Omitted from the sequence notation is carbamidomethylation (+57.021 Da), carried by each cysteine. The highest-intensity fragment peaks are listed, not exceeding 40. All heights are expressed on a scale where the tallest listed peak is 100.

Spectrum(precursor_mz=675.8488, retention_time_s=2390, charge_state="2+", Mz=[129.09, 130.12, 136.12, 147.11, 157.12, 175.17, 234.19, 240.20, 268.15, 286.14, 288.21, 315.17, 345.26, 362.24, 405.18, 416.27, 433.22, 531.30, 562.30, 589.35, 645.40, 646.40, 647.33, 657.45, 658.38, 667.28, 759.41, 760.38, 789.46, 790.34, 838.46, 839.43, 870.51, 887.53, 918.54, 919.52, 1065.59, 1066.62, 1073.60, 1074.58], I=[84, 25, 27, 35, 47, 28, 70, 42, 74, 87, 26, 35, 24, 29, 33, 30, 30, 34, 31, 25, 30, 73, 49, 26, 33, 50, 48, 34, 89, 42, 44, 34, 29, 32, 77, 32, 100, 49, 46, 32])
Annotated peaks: 147.11 (y1 +K); 234.19 (y2 +S); 362.24 (y3 +Q); 589.35 (y5 +NL); 789.46 (y7 +IS); 918.54 (y8 +E); 1065.59 (y9 +F); 157.12 (b1 +(fo)-K); 286.14 (b2 +E); 433.22 (b3 +F); 562.30 (b4 +E); 345.26 (y3-17); 268.15 (b2-18); 657.45 (b5-18); 129.09 (a1); 405.18 (a3); 790.34 (y7 iso1); 919.52 (y8 iso1); 1066.62 (y9 iso1)
Matches:
- (fo)-KEFEISNLQSK | moderate, 80%
- K(fo)EFEISNLQSK | very weak, 10%
Measured neutral mass: 1349.683 Da

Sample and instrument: The sample originates from Homo sapiens. Sample conditions: material: skeletal muscle biopsy; clinical group: healthy (no neuromuscular disorder); extract: whole tissue protein lysate, tryptic digest. Cleavage enzyme: trypsin. Recorded with HCD fragmentation (instrument: Orbitrap Fusion Lumos). Fragment tolerance: 0.5 m/z.